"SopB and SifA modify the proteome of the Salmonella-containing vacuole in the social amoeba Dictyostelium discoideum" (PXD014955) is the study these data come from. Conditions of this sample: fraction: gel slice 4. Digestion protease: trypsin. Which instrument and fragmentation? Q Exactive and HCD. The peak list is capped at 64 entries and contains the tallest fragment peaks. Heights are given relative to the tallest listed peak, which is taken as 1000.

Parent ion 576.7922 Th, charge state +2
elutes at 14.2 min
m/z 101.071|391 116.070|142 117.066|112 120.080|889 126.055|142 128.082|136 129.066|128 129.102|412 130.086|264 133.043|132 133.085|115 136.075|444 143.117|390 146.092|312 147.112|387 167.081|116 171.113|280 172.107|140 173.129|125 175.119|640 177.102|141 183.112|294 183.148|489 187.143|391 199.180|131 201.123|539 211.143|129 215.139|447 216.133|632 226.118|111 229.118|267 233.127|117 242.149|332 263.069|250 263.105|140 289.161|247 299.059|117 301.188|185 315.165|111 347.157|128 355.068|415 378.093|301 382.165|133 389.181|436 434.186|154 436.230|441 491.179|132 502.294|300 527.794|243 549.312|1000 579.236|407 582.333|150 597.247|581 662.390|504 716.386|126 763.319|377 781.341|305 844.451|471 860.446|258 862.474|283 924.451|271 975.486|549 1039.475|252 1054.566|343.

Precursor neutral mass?
1151.570 Da [(m/z − 1.00728) × 2].

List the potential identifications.
IDDM[Oxidation]ILFNR [near certain]

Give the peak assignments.
- 120.080: Imm-F
- 175.119: y1
- 201.123: a2
- 229.118: b2
- 289.161: y2
- 378.093: int DDM[Oxidation]
- 436.230: y3
- 491.179: b4
- 549.312: y4
- 662.390: y5
- 924.451: y7
- 975.486: y8-CH4SO
- 1039.475: y8

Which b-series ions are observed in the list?
b2 and b4.

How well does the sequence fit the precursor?
Taking 576.7895 as the calculated m/z, the error equals +4.6 ppm.

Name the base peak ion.
At m/z 549.312 the ion is y4, which denotes the last 4 residues (LFNR), charge 1+.

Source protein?
AAA ATPase domain-containing protein (DDB_G0289047, Q54I27, Dictyostelium discoideum), residues 692 to 700.